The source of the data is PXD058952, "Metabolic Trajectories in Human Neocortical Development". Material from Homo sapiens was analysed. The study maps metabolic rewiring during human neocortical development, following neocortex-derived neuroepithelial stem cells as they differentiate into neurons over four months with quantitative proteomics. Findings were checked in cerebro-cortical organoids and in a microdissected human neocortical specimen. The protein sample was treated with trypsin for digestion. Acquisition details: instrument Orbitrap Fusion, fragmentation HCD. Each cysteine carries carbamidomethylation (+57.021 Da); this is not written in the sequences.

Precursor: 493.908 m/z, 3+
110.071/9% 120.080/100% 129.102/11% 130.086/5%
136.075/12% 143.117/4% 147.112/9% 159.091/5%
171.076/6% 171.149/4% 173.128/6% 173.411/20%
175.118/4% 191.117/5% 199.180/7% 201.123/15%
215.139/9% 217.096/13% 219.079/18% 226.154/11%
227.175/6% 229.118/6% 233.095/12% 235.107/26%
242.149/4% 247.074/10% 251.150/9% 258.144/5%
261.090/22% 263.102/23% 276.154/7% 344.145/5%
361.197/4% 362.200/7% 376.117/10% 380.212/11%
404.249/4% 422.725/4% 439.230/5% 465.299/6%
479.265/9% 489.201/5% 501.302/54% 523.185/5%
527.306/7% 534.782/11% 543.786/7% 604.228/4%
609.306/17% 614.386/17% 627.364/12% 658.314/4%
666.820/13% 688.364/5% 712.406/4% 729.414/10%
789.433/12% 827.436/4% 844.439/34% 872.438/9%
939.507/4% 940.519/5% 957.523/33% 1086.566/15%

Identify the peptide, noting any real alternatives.
#1 FDMELDDLPKEK (0.99)

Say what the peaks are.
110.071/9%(none) 120.080/100%(imm. F) 129.102/11%(y1-H2O) 130.086/5%(y1-NH3)
136.075/12%(none) 143.117/4%(none) 147.112/9%(y1) 159.091/5%(none)
171.076/6%(none) 171.149/4%(none) 173.128/6%(none) 173.411/20%(none)
175.118/4%(none) 191.117/5%(none) 199.180/7%(none) 201.123/15%(int(LD-CO))
215.139/9%(none) 217.096/13%(none) 219.079/18%(int(DM-CO)) 226.154/11%(int(PK))
227.175/6%(none) 229.118/6%(int(LD)) 233.095/12%(int(ME-CO)) 235.107/26%(a2)
242.149/4%(y4-H2O(2+)) 247.074/10%(int(DM)) 251.150/9%(none) 258.144/5%(y2-H2O)
261.090/22%(int(ME)) 263.102/23%(b2) 276.154/7%(y2) 344.145/5%(int(LDD))
361.197/4%(none) 362.200/7%(none) 376.117/10%(int(DME)) 380.212/11%(none)
404.249/4%(y3) 422.725/4%(y7(2+)) 439.230/5%(none) 465.299/6%(none)
479.265/9%(y8(2+)) 489.201/5%(int(DMEL)) 501.302/54%(y4) 523.185/5%(b4)
527.306/7%(none) 534.782/11%(y9-H2O(2+)) 543.786/7%(y9(2+)) 604.228/4%(none)
609.306/17%(y10(2+)) 614.386/17%(y5) 627.364/12%(none) 658.314/4%(none)
666.820/13%(y11(2+)) 688.364/5%(none) 712.406/4%(none) 729.414/10%(y6)
789.433/12%(none) 827.436/4%(none) 844.439/34%(y7) 872.438/9%(none)
939.507/4%(y8-H2O) 940.519/5%(none) 957.523/33%(y8) 1086.566/15%(y9)

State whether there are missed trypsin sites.
Cleavage was missed after K10, for a total of 1.

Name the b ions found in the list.
b2 and b4.

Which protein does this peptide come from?
Mitogen-activated protein kinase 1 (MAPK1, P28482), residues 331 to 342.

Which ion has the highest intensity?
At m/z 120.080 the ion is imm. F, which denotes the immonium ion of phenylalanine.